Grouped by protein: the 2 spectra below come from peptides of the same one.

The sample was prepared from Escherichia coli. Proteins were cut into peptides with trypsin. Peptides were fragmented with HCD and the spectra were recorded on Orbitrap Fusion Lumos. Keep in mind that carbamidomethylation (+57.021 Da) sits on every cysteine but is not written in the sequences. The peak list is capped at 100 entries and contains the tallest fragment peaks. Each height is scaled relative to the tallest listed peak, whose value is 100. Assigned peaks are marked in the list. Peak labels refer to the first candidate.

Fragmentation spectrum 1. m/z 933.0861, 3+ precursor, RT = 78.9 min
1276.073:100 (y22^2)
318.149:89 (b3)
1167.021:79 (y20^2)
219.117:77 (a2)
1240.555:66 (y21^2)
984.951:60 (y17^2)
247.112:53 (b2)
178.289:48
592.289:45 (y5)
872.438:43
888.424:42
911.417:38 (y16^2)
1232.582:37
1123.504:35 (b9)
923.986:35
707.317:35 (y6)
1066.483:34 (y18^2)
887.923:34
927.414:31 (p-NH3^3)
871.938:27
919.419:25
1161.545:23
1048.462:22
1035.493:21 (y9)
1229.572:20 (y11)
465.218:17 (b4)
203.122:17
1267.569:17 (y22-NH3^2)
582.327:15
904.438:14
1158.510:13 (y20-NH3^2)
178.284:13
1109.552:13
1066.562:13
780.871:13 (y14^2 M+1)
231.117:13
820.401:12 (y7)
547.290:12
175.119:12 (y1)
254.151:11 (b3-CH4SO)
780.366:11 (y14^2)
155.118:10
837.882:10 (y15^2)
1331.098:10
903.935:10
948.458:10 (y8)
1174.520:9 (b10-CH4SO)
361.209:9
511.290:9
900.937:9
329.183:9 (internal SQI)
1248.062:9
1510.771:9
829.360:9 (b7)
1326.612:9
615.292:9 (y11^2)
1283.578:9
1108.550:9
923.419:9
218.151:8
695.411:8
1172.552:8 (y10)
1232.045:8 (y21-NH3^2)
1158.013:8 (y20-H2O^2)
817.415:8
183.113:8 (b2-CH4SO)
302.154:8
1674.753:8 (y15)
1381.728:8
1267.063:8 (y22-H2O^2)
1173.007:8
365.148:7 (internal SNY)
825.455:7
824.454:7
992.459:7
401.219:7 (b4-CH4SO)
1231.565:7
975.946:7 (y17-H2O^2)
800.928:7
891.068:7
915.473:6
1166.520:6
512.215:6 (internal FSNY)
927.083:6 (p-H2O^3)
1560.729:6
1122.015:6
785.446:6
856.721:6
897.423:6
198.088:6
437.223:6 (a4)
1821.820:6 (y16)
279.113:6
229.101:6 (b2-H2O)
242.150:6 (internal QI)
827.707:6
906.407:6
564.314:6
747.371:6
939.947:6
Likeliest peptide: M[+15.9949]VAFSNYFFDTTQGHSQIN[+0.9840]GCTVR, 99%

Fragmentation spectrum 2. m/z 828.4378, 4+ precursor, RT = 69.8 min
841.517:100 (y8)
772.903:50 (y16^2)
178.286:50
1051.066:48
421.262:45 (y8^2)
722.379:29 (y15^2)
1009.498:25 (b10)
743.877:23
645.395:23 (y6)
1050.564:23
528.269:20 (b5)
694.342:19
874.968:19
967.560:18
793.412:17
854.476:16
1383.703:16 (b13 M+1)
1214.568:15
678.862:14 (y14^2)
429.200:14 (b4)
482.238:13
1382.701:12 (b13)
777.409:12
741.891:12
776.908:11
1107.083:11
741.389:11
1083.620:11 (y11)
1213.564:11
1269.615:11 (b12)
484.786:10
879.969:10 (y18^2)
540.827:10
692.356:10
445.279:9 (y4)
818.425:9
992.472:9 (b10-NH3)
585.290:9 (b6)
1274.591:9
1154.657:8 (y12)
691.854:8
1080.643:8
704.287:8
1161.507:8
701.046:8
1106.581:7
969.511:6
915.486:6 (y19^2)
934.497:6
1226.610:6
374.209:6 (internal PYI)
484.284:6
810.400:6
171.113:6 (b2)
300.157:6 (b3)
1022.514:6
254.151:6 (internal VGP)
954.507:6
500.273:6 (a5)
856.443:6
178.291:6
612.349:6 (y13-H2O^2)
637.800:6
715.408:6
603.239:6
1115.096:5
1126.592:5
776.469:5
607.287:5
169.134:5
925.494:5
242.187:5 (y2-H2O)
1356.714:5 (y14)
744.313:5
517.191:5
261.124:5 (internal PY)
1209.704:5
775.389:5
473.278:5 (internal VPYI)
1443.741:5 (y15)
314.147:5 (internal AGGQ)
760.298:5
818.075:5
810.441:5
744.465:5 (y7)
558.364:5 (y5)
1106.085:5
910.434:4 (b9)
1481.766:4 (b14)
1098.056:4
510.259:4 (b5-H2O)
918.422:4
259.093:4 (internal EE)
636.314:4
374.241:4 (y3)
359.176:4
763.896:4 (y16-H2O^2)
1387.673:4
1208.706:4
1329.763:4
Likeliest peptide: GIEEVGPNNVPYIVATITSN[+0.9840]SAGGQPVSLANLK, 95%

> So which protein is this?
Tryptophanase (tnaA, Q8XB34).

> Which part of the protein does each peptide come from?
MVAFSNYFFDTTQGHSQINGCTVR (128-151), GIEEVGPNNVPYIVATITSNSAGGQPVSLANLK (179-211).

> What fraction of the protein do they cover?
Coverage 12% (57/471 residues).